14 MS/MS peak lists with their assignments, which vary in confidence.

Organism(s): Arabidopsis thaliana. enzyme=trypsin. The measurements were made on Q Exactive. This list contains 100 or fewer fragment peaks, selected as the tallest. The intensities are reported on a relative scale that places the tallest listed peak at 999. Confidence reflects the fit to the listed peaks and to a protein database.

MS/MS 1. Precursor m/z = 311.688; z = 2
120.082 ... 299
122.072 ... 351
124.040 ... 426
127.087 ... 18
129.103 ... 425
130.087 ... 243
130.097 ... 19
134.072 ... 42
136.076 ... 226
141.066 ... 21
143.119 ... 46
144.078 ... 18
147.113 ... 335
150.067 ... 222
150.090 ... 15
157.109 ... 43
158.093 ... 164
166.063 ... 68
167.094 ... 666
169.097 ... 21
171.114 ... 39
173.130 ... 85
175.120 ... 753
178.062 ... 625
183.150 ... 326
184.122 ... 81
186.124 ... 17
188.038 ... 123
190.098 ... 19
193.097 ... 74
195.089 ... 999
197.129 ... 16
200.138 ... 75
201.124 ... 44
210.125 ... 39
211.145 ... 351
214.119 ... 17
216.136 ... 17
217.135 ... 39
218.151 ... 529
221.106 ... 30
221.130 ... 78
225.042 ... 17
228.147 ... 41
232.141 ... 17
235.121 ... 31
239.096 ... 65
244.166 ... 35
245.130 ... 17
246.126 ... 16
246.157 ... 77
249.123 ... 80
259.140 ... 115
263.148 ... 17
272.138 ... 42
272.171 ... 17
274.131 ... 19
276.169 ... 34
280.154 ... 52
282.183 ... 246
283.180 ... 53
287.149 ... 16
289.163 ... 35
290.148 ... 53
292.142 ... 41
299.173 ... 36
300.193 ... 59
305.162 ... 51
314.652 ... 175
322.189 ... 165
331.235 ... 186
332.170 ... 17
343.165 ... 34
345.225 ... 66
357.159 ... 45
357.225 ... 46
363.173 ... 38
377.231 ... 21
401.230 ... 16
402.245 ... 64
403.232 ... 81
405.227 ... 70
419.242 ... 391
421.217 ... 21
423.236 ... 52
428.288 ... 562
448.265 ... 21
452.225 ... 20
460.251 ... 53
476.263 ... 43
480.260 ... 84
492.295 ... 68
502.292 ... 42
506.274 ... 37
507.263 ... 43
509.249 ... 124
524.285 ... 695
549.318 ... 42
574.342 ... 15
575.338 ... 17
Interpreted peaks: none
Likeliest peptide: no reliable match

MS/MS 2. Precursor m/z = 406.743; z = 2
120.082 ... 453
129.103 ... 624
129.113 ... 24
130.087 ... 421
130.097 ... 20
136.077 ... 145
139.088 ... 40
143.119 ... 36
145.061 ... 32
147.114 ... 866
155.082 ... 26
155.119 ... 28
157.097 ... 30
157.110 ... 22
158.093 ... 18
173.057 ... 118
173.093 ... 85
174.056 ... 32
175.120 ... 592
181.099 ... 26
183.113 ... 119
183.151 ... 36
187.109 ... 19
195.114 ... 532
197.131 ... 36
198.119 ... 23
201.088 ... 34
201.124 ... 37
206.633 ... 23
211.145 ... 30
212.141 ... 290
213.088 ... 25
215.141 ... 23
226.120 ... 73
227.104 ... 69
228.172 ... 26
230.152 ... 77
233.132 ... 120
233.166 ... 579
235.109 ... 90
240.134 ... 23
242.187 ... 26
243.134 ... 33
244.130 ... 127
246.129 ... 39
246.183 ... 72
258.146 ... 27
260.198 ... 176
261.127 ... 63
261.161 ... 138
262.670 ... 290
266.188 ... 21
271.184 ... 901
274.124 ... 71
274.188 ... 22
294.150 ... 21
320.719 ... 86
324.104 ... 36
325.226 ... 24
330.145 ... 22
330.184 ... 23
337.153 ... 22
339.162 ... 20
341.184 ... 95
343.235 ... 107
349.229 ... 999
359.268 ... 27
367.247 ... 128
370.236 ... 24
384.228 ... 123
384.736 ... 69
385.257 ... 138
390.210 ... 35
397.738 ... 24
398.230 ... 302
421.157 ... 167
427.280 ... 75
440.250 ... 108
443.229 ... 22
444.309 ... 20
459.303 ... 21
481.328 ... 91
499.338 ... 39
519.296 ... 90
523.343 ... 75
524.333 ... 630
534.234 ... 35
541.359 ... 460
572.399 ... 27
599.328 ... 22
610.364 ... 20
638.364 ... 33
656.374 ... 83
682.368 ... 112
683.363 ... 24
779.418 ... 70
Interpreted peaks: none
Likeliest peptide: no reliable match

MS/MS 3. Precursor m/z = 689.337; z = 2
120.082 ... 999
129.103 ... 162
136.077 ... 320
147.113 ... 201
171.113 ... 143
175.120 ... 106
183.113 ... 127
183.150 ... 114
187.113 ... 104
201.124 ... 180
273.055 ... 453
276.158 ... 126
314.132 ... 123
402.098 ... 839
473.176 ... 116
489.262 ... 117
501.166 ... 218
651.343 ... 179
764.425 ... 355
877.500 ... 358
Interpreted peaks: none
Likeliest peptide: none found

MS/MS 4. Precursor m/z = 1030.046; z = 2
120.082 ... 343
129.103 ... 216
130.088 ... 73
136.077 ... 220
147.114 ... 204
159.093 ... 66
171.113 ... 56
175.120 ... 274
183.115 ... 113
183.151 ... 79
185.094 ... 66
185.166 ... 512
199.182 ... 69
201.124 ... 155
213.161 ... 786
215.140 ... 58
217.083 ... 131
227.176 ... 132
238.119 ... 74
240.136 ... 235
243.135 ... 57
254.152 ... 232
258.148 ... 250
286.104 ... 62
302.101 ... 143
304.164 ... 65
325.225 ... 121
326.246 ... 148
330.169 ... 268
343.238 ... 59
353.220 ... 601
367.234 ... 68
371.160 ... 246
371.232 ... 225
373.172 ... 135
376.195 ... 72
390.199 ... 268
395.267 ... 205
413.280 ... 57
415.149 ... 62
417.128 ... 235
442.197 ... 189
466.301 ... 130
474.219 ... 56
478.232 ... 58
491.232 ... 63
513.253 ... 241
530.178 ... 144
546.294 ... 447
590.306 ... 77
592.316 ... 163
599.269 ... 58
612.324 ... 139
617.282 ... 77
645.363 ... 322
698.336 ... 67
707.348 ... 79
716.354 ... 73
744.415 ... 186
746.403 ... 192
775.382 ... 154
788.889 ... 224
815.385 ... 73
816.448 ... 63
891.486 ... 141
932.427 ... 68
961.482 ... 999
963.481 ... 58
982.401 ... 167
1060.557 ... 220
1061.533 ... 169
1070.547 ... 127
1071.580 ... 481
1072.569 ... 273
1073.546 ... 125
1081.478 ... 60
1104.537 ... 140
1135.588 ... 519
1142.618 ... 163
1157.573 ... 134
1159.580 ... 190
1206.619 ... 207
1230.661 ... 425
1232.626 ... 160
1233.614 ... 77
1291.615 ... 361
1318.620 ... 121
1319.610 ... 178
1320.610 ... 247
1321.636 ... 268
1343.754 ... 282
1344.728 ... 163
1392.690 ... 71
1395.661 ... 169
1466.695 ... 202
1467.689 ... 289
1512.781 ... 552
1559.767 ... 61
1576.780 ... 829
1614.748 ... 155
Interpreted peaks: 147.114 -> y1 | 961.482 -> y10 | 1060.557 -> y11 | 1230.661 -> y13 | 1343.754 -> y14 | 243.135 -> b2 | 617.282 -> b6 | 716.354 -> b7 | 129.103 -> y1-H2O | 130.088 -> y1-NH3 | 599.269 -> b6-H2O | 698.336 -> b7-H2O | 215.140 -> a2
Likeliest peptide: LETDSAVIGLVPC[Carbamidomethyl]ASGGTAIK, probable, 90%
Modified residues: carbamidomethylation on C13 | Calculated monoisotopic mass: 2058.0667 Da | Share of listed intensity explained: 14%

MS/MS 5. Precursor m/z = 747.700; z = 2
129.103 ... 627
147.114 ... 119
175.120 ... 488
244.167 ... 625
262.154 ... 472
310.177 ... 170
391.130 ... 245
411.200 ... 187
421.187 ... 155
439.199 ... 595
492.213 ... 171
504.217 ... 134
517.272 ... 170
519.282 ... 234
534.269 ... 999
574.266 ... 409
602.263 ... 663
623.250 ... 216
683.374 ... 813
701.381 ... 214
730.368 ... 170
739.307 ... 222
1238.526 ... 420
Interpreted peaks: none
Likeliest peptide: no confident match

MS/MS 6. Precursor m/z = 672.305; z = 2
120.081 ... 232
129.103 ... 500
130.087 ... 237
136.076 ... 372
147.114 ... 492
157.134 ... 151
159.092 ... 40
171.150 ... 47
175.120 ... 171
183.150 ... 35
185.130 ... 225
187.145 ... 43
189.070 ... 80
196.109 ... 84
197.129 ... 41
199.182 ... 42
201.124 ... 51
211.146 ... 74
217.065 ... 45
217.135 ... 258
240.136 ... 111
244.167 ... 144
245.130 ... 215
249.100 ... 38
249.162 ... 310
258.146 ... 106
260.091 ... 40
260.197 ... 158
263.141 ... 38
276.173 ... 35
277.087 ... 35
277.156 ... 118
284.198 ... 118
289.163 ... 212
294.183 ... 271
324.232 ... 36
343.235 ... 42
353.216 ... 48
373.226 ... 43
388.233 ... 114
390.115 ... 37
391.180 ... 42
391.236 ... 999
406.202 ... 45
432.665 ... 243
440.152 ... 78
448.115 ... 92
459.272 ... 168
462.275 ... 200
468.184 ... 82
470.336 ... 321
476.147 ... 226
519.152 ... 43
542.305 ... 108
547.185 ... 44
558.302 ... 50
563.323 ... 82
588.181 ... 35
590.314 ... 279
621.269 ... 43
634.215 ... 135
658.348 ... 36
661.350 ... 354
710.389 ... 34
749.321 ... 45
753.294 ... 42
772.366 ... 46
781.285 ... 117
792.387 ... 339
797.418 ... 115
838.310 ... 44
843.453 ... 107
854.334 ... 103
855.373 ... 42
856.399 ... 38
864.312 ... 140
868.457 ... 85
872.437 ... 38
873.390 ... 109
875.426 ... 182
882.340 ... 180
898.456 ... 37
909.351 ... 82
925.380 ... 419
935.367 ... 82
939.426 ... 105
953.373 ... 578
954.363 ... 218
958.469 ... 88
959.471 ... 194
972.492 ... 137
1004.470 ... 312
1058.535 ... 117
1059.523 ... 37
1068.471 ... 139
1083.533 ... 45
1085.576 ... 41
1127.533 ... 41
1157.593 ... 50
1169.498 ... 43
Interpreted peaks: none
Likeliest peptide: unknown

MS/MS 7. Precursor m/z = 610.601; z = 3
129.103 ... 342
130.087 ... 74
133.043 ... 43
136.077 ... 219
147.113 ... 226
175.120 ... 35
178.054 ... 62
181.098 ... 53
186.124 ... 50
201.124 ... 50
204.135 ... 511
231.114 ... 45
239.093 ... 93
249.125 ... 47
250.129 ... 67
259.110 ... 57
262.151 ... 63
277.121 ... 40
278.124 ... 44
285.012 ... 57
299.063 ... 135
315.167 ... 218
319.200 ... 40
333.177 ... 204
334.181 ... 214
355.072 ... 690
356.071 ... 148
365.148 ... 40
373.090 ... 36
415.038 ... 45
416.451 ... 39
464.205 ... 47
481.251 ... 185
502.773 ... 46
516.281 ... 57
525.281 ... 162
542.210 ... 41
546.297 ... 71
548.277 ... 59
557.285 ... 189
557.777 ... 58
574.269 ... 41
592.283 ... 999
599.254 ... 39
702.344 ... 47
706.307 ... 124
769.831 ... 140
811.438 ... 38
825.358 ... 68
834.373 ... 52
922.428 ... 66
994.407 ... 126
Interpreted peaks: none
Likeliest peptide: not identified

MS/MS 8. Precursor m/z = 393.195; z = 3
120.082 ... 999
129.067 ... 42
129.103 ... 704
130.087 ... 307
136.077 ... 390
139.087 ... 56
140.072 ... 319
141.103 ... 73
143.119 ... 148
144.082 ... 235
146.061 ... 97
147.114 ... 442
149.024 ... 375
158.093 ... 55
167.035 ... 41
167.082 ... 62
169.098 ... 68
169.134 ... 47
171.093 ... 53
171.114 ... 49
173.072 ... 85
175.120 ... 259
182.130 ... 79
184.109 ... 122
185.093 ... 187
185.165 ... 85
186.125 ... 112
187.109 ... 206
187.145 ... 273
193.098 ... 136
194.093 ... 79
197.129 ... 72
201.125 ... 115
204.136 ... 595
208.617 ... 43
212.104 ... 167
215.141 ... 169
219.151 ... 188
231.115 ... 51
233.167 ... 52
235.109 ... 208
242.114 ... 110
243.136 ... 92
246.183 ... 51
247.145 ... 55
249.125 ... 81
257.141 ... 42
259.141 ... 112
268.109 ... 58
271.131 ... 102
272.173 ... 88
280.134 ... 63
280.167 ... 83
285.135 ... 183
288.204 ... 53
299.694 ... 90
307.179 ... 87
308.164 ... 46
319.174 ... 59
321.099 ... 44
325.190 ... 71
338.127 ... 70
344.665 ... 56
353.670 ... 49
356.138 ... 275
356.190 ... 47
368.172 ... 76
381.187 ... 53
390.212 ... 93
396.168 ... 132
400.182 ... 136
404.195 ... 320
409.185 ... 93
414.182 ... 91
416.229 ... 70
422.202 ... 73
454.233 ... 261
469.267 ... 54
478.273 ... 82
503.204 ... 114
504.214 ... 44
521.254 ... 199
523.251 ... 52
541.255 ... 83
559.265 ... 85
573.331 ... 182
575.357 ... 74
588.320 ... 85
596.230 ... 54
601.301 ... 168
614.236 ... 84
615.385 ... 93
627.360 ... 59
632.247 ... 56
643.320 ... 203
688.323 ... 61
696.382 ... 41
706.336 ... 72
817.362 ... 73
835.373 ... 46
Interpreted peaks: none
Likeliest peptide: no confident match

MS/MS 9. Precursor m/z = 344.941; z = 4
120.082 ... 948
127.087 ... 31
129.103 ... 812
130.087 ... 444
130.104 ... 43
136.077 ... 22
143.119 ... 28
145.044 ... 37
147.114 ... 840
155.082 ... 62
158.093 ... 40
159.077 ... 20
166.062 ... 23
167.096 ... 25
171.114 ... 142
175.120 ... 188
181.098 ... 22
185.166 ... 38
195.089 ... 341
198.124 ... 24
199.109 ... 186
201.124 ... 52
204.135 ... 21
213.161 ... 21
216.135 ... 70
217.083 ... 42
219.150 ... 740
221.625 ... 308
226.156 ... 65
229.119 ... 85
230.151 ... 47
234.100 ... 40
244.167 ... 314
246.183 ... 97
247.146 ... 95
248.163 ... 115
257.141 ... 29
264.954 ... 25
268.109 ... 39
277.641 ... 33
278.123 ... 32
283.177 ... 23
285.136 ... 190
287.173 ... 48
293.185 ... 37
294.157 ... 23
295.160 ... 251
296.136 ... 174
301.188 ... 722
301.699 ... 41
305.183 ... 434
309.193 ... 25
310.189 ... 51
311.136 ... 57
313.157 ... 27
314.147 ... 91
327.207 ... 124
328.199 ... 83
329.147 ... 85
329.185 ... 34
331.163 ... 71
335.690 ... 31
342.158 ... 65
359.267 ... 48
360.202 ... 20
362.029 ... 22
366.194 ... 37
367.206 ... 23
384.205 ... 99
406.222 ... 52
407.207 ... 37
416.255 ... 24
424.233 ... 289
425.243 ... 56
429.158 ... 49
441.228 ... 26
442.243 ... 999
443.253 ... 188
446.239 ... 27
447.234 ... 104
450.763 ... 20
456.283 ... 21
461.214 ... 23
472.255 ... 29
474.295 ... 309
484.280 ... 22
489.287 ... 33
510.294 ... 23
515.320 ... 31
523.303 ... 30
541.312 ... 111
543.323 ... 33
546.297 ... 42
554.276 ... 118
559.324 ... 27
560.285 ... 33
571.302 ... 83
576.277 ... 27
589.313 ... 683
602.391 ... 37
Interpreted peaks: 147.114 -> y1 | 248.163 -> y2 | 305.183 -> y3 | 247.146 -> b2 | 384.205 -> b3 | 441.228 -> b4 | 335.690 -> b6++ | 129.103 -> y1-H2O | 130.087 -> y1-NH3 | 230.151 -> y2-H2O | 287.173 -> y3-H2O | 366.194 -> b3-H2O | 219.150 -> a2 | 283.177 -> int KGP | 296.136 -> int HGT | 342.158 -> int FHG | 424.233 -> int HGTK | 120.082 -> imm F
Likeliest peptide: VFHGTKGPTFGTK, favoured, 70%; else something else, outside chance, 30%

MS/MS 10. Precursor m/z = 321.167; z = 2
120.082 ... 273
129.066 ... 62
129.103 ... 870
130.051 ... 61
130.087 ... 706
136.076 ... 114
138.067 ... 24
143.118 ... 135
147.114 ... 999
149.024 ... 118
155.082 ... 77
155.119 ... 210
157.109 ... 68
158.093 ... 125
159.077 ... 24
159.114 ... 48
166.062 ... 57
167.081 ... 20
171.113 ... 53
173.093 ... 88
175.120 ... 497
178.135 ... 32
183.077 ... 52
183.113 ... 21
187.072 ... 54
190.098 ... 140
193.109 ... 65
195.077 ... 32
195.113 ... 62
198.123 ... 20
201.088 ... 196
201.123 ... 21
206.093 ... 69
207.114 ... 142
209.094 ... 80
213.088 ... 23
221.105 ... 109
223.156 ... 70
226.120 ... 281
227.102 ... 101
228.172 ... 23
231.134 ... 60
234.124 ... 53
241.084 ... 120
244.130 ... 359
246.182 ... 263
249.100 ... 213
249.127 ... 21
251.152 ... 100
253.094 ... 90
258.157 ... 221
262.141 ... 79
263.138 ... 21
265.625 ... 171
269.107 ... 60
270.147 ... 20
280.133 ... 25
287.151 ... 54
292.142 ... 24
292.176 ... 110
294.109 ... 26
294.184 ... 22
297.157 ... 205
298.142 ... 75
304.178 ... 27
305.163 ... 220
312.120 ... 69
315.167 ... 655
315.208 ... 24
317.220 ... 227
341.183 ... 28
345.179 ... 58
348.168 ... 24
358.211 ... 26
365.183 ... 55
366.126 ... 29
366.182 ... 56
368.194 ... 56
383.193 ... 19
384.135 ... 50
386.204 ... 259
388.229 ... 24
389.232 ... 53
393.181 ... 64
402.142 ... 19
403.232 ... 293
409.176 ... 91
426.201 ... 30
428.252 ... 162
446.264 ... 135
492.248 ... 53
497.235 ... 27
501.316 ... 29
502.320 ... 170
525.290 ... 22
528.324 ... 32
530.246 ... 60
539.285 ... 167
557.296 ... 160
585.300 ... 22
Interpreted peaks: none
Likeliest peptide: no confident match

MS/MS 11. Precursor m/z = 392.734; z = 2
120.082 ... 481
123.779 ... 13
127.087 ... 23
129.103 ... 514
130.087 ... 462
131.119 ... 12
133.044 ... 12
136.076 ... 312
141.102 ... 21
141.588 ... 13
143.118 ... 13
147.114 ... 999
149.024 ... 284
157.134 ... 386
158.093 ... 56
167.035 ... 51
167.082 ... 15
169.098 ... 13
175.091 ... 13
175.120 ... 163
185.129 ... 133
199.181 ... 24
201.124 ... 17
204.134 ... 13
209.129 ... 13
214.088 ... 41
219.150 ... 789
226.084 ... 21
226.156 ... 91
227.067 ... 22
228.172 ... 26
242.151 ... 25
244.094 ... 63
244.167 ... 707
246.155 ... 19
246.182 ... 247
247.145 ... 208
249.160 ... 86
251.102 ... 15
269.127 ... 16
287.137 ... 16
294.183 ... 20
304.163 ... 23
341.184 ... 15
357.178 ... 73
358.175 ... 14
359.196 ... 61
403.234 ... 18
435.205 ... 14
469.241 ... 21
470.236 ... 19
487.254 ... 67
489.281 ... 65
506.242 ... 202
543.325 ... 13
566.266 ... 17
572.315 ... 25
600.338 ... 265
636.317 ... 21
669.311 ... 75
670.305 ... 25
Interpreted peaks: 147.114 -> y1 | 244.167 -> y2 | 359.196 -> y3 | 487.254 -> y4 | 600.338 -> y5 | 185.129 -> b2 | 129.103 -> y1-H2O | 130.087 -> y1-NH3 | 226.156 -> y2-H2O | 341.184 -> y3-H2O | 469.241 -> y4-H2O | 157.134 -> a2 | 242.151 -> int IQ | 244.094 -> int QD | 357.178 -> int IQD
Likeliest peptide: ALIQDPK, probable, 85%; else something else, outside chance, 15%
Modified residues: none | Calculated monoisotopic mass: 783.4491 Da | Share of listed intensity explained: 52%

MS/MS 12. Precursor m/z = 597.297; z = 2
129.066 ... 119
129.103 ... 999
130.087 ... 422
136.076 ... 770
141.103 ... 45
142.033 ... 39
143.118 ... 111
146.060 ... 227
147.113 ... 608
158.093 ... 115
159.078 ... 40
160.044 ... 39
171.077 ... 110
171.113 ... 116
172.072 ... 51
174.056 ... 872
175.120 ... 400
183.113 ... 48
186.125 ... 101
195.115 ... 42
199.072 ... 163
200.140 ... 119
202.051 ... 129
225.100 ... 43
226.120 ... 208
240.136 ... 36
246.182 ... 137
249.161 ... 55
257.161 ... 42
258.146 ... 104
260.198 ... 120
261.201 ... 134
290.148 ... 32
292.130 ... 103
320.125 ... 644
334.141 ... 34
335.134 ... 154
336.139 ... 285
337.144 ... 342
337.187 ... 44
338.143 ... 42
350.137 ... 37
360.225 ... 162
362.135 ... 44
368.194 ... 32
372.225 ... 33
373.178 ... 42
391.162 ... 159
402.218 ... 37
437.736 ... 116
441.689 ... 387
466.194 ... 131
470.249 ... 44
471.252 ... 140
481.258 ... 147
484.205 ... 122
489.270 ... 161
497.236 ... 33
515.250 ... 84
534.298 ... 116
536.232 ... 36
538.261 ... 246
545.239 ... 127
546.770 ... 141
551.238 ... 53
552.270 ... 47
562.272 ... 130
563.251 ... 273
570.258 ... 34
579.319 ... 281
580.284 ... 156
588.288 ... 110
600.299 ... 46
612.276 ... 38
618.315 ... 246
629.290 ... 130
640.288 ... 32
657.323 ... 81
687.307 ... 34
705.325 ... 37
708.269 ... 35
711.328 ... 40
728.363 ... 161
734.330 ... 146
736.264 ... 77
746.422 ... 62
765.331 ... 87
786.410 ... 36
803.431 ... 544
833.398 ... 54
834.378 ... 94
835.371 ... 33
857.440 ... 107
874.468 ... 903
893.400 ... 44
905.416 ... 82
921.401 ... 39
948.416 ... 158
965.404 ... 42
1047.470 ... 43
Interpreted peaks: none
Likeliest peptide: no confident match

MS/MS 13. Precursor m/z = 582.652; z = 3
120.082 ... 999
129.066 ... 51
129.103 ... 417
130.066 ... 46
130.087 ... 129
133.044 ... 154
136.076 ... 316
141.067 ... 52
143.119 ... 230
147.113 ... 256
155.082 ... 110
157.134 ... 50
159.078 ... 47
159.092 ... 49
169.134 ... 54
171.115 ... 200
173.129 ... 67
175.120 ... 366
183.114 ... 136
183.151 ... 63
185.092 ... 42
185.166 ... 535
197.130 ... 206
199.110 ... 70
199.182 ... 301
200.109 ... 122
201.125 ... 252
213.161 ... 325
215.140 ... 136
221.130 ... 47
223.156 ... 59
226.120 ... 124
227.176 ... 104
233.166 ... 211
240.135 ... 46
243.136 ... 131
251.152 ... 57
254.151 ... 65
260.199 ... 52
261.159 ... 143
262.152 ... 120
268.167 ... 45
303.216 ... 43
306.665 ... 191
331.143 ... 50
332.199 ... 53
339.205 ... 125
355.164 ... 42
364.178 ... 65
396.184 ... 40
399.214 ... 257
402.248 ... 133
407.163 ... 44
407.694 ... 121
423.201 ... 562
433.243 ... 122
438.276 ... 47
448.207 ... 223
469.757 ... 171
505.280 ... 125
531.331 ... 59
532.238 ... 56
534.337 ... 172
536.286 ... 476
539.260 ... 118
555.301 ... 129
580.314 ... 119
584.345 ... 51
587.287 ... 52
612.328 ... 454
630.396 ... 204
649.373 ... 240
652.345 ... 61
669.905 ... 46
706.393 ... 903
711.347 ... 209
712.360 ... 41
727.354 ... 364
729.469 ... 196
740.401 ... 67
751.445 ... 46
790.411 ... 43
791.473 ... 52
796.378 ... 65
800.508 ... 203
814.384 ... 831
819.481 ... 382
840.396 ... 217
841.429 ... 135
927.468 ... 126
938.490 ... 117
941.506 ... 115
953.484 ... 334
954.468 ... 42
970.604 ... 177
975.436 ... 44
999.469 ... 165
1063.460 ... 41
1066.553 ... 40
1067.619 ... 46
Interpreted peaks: none
Likeliest peptide: unidentified

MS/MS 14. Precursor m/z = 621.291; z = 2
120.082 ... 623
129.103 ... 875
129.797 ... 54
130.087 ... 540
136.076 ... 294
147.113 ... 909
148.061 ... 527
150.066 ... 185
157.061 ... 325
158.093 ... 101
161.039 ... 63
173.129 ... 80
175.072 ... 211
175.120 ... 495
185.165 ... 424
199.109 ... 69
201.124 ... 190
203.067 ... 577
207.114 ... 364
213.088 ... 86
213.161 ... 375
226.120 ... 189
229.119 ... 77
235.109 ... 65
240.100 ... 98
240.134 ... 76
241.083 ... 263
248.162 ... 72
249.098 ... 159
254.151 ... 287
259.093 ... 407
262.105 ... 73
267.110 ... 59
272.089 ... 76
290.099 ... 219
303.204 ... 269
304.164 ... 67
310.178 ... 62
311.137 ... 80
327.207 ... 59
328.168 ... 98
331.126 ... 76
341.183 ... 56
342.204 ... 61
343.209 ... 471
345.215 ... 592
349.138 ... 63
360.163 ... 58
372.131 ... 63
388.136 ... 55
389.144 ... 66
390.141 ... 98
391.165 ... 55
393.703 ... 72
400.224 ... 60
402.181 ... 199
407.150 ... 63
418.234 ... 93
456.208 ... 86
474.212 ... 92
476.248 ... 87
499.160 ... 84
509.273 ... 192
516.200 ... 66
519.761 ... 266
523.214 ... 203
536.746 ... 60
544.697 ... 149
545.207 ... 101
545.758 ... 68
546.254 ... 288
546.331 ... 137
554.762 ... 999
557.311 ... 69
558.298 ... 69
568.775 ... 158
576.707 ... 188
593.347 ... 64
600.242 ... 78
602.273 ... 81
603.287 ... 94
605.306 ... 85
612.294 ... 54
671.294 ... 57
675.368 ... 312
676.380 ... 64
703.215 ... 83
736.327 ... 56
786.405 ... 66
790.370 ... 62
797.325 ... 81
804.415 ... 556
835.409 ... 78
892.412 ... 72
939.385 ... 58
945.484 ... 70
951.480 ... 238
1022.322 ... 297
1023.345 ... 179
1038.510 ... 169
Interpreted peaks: none
Likeliest peptide: none found